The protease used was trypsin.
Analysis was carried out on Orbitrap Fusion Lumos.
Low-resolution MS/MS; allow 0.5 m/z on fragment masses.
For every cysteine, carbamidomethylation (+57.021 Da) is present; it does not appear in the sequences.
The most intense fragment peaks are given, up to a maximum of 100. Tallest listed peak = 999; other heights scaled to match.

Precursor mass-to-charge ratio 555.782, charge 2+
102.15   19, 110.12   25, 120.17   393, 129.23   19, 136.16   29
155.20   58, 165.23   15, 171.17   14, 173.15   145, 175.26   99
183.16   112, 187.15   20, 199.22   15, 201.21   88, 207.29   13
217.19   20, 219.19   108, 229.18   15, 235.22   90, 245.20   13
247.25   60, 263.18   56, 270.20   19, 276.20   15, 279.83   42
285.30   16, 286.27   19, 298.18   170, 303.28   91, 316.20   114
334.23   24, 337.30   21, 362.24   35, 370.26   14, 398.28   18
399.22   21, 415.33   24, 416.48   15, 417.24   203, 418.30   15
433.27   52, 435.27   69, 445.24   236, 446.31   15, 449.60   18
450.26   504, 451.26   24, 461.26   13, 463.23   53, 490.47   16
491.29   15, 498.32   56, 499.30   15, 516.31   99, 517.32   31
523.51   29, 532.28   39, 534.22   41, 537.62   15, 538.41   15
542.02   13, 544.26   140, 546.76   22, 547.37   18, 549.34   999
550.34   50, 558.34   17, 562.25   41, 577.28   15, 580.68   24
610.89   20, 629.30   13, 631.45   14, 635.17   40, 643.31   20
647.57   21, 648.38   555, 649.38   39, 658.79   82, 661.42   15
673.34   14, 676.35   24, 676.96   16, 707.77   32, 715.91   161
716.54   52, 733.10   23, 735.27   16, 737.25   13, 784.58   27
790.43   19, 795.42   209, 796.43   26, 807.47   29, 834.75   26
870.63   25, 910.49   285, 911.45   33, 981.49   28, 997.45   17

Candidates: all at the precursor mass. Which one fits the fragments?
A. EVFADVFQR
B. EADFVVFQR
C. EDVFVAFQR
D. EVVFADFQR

Pick B, EADFVVFQR.

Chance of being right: 0.99
Assigned peaks: [(175.26, "y1"), (303.28, "y2"), (450.26, "y3"), (549.34, "y4"), (648.38, "y5"), (795.42, "y6"), (910.49, "y7"), (981.49, "y8"), (201.21, "b2"), (316.20, "b3"), (463.23, "b4"), (562.25, "b5"), (433.27, "y3-NH3"), (532.28, "y4-NH3"), (183.16, "b2-H2O"), (298.18, "b3-H2O"), (445.24, "b4-H2O"), (544.26, "b5-H2O"), (173.15, "a2"), (546.76, "precursor-H2O++"), (120.17, "immonium F"), (446.31, "b4-H2O M+1"), (451.26, "y3 M+1"), (550.34, "y4 M+1"), (649.38, "y5 M+1"), (796.43, "y6 M+1"), (911.45, "y7 M+1")]